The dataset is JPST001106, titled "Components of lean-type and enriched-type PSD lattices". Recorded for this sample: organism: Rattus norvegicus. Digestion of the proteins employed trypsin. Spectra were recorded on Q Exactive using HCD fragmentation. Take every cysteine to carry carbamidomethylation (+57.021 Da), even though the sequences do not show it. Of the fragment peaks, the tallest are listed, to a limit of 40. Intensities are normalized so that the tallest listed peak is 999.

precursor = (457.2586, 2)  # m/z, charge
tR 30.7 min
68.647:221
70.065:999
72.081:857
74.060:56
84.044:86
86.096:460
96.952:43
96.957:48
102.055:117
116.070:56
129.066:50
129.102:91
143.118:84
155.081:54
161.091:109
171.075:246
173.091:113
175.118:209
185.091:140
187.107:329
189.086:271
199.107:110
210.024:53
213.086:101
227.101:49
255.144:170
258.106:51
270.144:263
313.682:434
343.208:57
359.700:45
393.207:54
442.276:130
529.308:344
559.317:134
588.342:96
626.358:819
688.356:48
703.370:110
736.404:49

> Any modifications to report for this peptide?
No, there is none to report.

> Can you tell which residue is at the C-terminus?
Arginine, R.

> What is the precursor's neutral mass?
In daltons, 912.503, from (m/z − 1.00728) × 2.

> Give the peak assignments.
175.118 is y1 | 343.208 is y3 | 442.276 is y4 | 529.308 is y5 | 626.358 is y6 | 313.682 is y6++ | 189.086 is b2 | 255.144 is y2-NH3 | 171.075 is b2-H2O | 270.144 is b3-H2O | 161.091 is a2 | 185.091 is internal-PS | 187.107 is internal-SV | 70.065 is imm P | 72.081 is imm V | 74.060 is imm T

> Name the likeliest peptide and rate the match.
STVPSVAPR - strong

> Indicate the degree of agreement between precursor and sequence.
The mass error is -0.3 ppm, as the calculated m/z is 457.2587.

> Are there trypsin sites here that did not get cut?
No missed sites.

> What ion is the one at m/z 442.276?
Peak at m/z 442.276, assigned y4: the last 4 residues (VAPR), charge 1+.

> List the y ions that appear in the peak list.
y1, y3, y4, y5 and y6.